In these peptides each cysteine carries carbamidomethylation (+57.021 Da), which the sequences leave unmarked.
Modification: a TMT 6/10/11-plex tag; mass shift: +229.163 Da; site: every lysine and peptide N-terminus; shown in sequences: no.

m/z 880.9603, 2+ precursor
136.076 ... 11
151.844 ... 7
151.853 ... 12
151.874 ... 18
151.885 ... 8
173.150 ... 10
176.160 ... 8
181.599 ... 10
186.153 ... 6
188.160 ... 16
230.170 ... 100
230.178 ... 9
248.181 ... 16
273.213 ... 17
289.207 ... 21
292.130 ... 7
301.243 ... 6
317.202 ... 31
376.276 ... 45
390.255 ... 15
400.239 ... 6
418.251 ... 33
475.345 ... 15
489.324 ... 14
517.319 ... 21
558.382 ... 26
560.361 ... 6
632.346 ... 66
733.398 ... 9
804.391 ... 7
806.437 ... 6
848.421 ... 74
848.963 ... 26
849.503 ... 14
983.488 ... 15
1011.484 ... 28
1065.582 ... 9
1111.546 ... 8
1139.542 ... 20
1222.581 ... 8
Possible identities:
  STVDTDYQM(ox)VK, 0.99
Elemental formula: C70[13C]8H127N15[15N]2O26S
Theoretical neutral mass: 1759.9068 Da
Share of listed intensity explained: 79%
Bonds covered: 10 of 10
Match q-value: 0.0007
Source protein: Adenosine deaminase (Ada, Q920P6)
Position in protein: 302-312
Protein's organism: Rattus norvegicus
Measured neutral mass: 1759.906 Da
Order not fixed by the main ion series: none
Peaks accounted for: tag ion at 230.170, b6 at 848.421, b4 at 632.346, y1 at 376.276, b2 at 418.251, b1 at 317.202, b7 at 1011.484, y3-CH4SO at 558.382, prec-CH4SO 2+ at 848.963, a1 at 289.207, b3 at 517.319, b8 at 1139.542, a7 at 983.488, y2 at 475.345, a2 at 390.255, a3 at 489.324, y5-CH4SO at 849.503, immonium Y at 136.076, b5 at 733.398, y7-CH4SO at 1065.582, a8 at 1111.546, b9-CH4SO at 1222.581, internal-YQ at 292.130, b2-H2O at 400.239

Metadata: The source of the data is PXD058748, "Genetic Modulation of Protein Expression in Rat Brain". Taxon: Rattus norvegicus. Recorded for this sample: material: whole brain. Digest: trypsin. The mass spectrometer used was Orbitrap Fusion, with HCD as the fragmentation method.